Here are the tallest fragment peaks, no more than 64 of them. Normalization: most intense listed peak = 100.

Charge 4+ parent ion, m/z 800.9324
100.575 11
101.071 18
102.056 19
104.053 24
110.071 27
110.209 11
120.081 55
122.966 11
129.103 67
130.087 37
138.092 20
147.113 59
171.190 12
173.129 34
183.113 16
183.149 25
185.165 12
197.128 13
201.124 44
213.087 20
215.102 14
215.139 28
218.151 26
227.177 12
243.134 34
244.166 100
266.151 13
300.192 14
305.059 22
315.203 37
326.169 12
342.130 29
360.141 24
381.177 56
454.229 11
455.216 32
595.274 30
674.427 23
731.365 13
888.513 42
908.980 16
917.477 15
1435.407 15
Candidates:
- SLVFAHGFNVHFHQIVPPADVDVFLVAPK - fairly high, 90%
Calculated mass: 3199.6971 Da; Bonds covered: 8 of 28; Species: Bacillus subtilis; Precursor neutral mass: 3199.700 Da; Stretches of unproven order: S1-L2, F4-V16, P17-V21, D22-V23, F24-V26
Assignments: y1 at 147.113, y2 at 244.166, y3 at 315.203, y6 at 674.427, y8 at 888.513, b2 at 201.124, b3 at 300.192, b16++ at 917.477, y1-H2O at 129.103, y1-NH3 at 130.087, b2-H2O at 183.113, a2 at 173.129, internal-VP at 197.128, internal-DV at 215.102, internal-PPA at 266.151, internal-PPAD at 381.177, internal-PPADVD at 595.274, immonium Q at 101.071, immonium H at 110.071, immonium F at 120.081

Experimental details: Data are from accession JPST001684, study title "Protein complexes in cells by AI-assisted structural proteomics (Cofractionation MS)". organism=Bacillus subtilis subsp. subtilis str. 168. Sample conditions: strain: 168. The digest was prepared with trypsin. Instrument | Q Exactive.